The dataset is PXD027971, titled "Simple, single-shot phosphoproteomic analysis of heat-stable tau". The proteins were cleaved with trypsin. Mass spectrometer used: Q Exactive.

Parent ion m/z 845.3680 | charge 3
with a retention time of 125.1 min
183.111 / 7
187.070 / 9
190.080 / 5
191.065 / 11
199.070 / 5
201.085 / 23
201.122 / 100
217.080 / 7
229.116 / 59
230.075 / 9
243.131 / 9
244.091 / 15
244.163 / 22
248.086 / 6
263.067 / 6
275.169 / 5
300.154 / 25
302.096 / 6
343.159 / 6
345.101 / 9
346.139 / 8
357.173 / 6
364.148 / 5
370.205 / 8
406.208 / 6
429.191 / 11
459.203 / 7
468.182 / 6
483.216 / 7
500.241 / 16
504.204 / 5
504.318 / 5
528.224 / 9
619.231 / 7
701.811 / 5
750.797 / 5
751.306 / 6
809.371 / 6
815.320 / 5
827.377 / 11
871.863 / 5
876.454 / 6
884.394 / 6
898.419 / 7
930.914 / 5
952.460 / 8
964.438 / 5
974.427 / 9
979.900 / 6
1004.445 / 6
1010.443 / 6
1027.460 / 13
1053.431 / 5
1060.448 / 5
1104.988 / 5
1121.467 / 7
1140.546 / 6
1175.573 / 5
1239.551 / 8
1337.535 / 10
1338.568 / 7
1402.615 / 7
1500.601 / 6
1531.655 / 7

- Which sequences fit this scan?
  DLAEFSELEYSEM(+15.99)GSSFKGS(+79.97)PK - 0.90

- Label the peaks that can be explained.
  {"244.163": "y2", "468.182": "y4", "459.203": "y8²⁺", "974.427": "y9", "1121.467": "y10", "1337.535": "y12", "1500.601": "y13", "750.797": "y13²⁺", "815.320": "y14²⁺", "871.863": "y15²⁺", "979.900": "y17²⁺", "1053.431": "y18²⁺", "229.116": "b2", "300.154": "b3", "429.191": "b4", "370.205": "y4-H3PO4", "876.454": "y9-H3PO4", "1239.551": "y12-H3PO4", "1402.615": "y13-H3PO4", "701.811": "y13-H3PO4²⁺", "1531.655": "y14-H3PO4", "930.914": "y17-H3PO4²⁺", "1004.445": "y18-H3PO4²⁺", "201.122": "a2", "199.070": "int(SE-H2O)", "201.085": "int(AE)", "217.080": "int(SE)", "243.131": "int(EL)", "346.139": "int(EFS-H2O)", "364.148": "int(EFS)"}

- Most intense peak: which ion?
  The peak at m/z 201.122 is assigned to a2, which represents the first 2 residues (DL), charge 1+, minus CO.

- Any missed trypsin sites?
  The chain stayed uncut after K18, which makes 1.